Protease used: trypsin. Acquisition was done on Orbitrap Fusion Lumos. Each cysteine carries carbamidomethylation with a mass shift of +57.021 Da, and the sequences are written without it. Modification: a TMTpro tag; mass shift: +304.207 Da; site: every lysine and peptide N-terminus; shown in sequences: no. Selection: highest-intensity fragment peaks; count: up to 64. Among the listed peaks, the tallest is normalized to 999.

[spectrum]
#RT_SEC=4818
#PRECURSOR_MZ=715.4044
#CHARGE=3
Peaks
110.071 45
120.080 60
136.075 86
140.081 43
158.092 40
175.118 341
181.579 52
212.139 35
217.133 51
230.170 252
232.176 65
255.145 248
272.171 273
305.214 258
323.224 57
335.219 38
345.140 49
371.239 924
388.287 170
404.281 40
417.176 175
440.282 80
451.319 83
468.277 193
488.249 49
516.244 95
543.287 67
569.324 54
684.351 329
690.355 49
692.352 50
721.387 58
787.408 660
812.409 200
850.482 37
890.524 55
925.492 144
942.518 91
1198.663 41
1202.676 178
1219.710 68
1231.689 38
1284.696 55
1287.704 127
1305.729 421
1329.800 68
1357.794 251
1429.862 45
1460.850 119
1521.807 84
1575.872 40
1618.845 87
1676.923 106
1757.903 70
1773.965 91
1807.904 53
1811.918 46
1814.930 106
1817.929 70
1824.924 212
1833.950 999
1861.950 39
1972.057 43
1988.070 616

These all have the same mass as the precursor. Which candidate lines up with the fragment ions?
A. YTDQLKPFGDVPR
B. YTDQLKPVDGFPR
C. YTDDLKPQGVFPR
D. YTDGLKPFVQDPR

A, i.e. YTDQLKPFGDVPR. Matched b and y ions: 17 for A, 14 for B, 8 for C and 8 for D.

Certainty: high
Ions assigned: 371.239 (y3); 787.408 (y7); 175.118 (y1); 684.351 (b3); 272.171 (y2); 305.214 (intact tag); 1357.794 (b6); 255.145 (y2-NH3); 812.409 (b4); 468.277 (b1); 1202.676 (y8-NH3); 417.176 (internal PFGD); 925.492 (b5); 1460.850 (y10); 1676.923 (y12); 516.244 (internal PFGDV); 1773.965 (b10); 136.075 (imm(Y)); 440.282 (a1); 1329.800 (a6); 1219.710 (y8); 543.287 (y5); 120.080 (imm(F)); 569.324 (b2); 345.140 (internal TDQ); 690.355 (y6); 158.092 (y1-NH3); 1575.872 (y11)